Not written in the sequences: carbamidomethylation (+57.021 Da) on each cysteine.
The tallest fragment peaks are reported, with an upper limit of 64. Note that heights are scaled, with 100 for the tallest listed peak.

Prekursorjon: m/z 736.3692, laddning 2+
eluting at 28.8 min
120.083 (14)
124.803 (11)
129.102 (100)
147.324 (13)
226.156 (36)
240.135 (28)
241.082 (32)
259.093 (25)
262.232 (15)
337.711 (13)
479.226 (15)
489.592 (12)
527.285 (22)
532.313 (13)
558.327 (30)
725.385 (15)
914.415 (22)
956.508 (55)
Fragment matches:
b2-H2O+	241.082
b2+	259.093
y6+	558.327
b8+	914.415
y10+	956.508
Match: (+42.01)-SEEKPATEPKTAAA
Match confidence: 60%
Not ruled out: none close
Measured neutral mass: 1470.724 Da

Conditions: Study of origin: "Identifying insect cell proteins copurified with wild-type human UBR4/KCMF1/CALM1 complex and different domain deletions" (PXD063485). Biological source: Trichoplusia ni. The sample: strain: High Five cells; material: purified recombinant human UBR4/KCMF1/CALM1 complex with copurified insect proteins; extract: HisTrap affinity and size-exclusion purification. Digestion was done with Asp-N. Instrument = Orbitrap Exploris 480; fragmentation = HCD.